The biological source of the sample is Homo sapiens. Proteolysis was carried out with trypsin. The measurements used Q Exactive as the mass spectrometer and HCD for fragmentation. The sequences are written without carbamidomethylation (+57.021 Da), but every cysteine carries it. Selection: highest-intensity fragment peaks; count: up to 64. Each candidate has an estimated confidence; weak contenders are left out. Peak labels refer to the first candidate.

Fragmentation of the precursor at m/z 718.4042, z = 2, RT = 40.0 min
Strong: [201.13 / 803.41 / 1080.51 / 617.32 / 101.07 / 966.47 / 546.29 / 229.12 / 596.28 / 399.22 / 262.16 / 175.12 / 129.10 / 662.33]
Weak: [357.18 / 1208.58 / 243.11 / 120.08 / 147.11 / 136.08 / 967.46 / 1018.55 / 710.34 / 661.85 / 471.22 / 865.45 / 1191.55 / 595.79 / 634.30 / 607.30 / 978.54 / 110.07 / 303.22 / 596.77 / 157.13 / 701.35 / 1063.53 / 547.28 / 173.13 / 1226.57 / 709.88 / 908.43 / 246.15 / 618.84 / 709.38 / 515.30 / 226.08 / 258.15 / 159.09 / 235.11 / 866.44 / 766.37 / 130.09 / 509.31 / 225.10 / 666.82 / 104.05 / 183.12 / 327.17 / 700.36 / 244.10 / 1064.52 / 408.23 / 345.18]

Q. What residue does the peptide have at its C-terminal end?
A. K (lysine).

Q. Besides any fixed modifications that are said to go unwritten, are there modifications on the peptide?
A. None to report.

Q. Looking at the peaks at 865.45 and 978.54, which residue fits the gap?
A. The two peaks differ by 113.09; this matches leucine or isoleucine (L/I), residue mass 113.08.

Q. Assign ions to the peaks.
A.
y1 +K 147.11
y3 +NF 408.23
y7 865.45
y8 +I 978.54
y12²⁺ 661.85
b2 +LS 201.13
b4 +SG 345.18
y1-H2O 129.10
y1-NH3 130.09
b2-H2O 183.12
b4-H2O 327.17
a2 173.13
imm F 120.08

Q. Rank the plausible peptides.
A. LSSGLIDKVDNFK
Estimated probability: 0.99

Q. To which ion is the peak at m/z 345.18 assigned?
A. Ion: b4. m/z: 345.18. Corresponds to the first 4 residues (LSSG), charge 1+.